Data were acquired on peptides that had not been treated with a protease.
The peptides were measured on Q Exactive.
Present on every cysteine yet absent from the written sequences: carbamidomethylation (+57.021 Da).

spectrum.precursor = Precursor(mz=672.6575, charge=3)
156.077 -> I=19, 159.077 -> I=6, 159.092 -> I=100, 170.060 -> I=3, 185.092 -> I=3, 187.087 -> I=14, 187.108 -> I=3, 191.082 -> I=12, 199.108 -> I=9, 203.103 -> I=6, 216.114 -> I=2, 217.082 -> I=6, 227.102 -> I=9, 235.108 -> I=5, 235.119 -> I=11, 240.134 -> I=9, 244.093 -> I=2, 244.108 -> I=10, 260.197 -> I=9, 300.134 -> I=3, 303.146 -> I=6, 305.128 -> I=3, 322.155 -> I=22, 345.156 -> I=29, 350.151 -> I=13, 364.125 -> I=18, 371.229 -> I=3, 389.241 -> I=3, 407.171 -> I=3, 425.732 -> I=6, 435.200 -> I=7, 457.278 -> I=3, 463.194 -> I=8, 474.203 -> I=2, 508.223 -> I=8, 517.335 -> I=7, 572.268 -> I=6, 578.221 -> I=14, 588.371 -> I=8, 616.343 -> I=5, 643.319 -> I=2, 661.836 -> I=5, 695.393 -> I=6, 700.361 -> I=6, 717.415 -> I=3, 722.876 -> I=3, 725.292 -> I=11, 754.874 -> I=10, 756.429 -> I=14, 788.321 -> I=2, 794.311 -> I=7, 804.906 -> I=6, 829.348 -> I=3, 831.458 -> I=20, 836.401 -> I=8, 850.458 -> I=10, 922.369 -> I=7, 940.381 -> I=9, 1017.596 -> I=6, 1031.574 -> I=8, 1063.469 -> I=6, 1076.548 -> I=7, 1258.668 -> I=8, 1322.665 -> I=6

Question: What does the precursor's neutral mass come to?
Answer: The m/z less the proton mass (1.00728), all multiplied by 3, is 2014.951 Da.

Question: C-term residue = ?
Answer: Leucine or isoleucine (L/I).

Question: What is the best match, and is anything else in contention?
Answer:
#1 TGWYWGSM(+15.99)TVNEAKEKL (prob. 0.99)

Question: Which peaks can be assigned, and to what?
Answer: 159.077 -> b2, 159.092 -> imm W, 260.197 -> y2, 345.156 -> b3, 371.229 -> y3-H2O, 389.241 -> y3, 407.171 -> int(GWY), 457.278 -> int(AKEK), 508.223 -> b4, 517.335 -> y4, 588.371 -> y5, 661.836 -> y12²⁺, 717.415 -> y6, 722.876 -> y13-CH4SO²⁺, 754.874 -> y13²⁺, 831.458 -> y7, 836.401 -> y14²⁺, 1031.574 -> y9, 1258.668 -> y12-CH4SO, 1322.665 -> y12